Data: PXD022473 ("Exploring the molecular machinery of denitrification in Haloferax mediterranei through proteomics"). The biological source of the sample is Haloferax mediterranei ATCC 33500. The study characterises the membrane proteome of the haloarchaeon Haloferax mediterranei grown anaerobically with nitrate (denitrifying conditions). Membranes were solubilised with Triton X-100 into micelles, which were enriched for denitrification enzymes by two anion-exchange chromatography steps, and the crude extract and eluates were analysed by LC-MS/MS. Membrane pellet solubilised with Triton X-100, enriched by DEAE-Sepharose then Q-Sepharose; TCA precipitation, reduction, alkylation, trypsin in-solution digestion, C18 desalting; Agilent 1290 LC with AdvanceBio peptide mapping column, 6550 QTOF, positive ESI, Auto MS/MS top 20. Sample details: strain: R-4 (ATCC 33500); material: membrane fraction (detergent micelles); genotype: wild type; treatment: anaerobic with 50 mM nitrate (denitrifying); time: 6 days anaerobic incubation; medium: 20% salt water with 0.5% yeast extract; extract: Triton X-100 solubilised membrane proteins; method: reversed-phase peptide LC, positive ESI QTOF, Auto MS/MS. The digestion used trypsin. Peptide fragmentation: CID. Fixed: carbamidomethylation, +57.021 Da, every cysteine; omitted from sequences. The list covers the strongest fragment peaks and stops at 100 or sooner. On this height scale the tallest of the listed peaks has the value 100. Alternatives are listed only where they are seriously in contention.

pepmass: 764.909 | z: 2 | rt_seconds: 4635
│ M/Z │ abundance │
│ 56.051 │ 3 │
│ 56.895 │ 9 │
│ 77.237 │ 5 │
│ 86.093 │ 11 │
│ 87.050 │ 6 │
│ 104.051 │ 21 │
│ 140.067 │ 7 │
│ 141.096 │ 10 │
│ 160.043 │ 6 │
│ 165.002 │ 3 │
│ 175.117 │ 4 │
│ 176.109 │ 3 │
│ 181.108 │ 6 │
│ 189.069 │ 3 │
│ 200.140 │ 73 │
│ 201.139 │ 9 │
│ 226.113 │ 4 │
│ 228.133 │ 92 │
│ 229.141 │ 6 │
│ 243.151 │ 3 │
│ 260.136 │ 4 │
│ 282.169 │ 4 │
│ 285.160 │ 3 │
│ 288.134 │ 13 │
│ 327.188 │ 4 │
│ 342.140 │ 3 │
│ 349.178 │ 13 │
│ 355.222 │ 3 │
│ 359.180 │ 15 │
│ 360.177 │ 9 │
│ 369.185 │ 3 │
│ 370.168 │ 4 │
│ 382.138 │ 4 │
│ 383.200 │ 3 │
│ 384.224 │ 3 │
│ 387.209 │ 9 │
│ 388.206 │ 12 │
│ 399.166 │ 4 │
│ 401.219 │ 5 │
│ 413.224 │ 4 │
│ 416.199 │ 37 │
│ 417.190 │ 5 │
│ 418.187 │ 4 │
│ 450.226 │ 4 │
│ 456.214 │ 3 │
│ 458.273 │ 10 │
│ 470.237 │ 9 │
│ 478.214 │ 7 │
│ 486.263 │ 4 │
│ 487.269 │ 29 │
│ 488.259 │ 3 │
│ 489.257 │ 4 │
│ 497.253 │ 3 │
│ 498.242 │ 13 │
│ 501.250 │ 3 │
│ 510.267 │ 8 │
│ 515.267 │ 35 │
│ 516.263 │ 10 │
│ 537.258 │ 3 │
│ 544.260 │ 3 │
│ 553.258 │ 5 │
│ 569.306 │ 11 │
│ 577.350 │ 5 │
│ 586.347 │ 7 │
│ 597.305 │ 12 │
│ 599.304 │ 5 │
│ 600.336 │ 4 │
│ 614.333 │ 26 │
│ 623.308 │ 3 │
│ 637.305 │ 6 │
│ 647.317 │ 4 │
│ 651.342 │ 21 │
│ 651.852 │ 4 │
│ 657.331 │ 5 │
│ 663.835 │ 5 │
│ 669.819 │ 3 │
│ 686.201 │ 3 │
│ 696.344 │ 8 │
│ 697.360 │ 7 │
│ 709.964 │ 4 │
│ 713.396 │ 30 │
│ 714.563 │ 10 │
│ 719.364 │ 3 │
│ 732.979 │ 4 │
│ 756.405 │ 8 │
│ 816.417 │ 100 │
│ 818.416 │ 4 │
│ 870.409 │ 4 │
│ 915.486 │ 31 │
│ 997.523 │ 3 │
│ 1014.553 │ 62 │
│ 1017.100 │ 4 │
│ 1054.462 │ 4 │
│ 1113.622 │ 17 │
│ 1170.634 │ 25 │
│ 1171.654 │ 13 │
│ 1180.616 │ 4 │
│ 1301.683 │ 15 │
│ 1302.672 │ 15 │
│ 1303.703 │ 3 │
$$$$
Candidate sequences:
  NIMGVVVPQIESSR: secure
Chemical formula: C65H113N19O21S
Calculated mass: 1527.8079 Da
Matched intensity: 65%
Protein's organism: Haloferax mediterranei
Neutral mass: 1527.803 Da
Matched peaks: 104.05 -> imm M, 175.12 -> y1, 189.07 -> MG internal, 200.14 -> a2, 228.13 -> b2, 288.13 -> MGV internal, 349.18 -> y3, 359.18 -> b3, 399.17 -> b4-NH3, 401.22 -> IMGV internal, 416.20 -> b4, 487.27 -> a5, 497.25 -> b5-H2O, 498.24 -> b5-NH3, 515.27 -> b5, 597.31 -> b6-NH3, 614.33 -> b6, 651.34 -> y12++, 713.40 -> b7, 719.36 -> y6, 756.41 -> precursor-NH3++, 816.42 -> y7, 915.49 -> y8, 997.52 -> y9-NH3, 1014.55 -> y9, 1113.62 -> y10, 1170.63 -> y11, 1180.62 -> b11, 1301.68 -> y12